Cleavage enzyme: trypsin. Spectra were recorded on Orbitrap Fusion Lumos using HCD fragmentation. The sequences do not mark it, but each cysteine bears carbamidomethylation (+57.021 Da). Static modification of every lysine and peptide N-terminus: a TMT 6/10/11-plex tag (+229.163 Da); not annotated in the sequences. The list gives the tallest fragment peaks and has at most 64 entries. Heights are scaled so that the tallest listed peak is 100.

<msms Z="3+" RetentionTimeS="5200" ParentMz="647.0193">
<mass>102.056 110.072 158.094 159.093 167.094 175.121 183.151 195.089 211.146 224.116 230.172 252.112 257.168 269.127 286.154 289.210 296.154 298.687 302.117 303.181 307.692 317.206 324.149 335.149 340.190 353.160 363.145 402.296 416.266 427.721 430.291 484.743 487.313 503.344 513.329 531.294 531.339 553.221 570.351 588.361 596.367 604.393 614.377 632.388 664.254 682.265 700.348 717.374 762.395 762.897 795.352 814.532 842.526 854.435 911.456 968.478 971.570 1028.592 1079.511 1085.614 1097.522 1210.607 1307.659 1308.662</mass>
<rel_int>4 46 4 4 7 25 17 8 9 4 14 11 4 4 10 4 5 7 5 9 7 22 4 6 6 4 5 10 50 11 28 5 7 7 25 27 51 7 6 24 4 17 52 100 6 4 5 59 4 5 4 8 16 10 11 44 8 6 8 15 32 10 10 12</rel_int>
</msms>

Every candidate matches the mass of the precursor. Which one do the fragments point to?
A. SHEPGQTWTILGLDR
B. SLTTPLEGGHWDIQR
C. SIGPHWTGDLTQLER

Candidate B, SLTTPLEGGHWDIQR. Matched fragment ions of the b and y series: 2 for A, 22 for B and 4 for C.

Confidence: 0.99
Identified fragments:
632.388 → b4+
717.374 → y5+
614.377 → b4-H2O+
531.339 → b3+
416.266 → y3+
110.072 → imm(H)
968.478 → y8+
1097.522 → y9+
430.291 → b2+
531.294 → y4+
513.329 → b3-H2O+
175.121 → y1+
317.206 → b1+
604.393 → a4+
183.151 → int(PL-CO)
842.526 → b6+
1085.614 → b9+
230.172 → tag ion
1308.662 → y11+ 13C
427.721 → y6++
252.112 → int(GGH)
911.456 → y7+
854.435 → y6+
1307.659 → y11+
1210.607 → y10+
286.154 → y2-NH3+
402.296 → a2+
211.146 → int(PL)
303.181 → y2+
971.570 → b7+
1079.511 → y9-H2O+
814.532 → a6+
195.089 → int(GH)
167.094 → int(GH-CO)
503.344 → a3+
1028.592 → b8+
340.190 → int(PLE)
302.117 → int(WD)
762.897 → b12++ 13C
484.743 → y8++
700.348 → y5-NH3+
296.154 → int(HW-CO)
159.093 → imm(W)
324.149 → int(HW)
762.395 → b12++
289.210 → a1+
158.094 → y1-NH3+
102.056 → imm(E)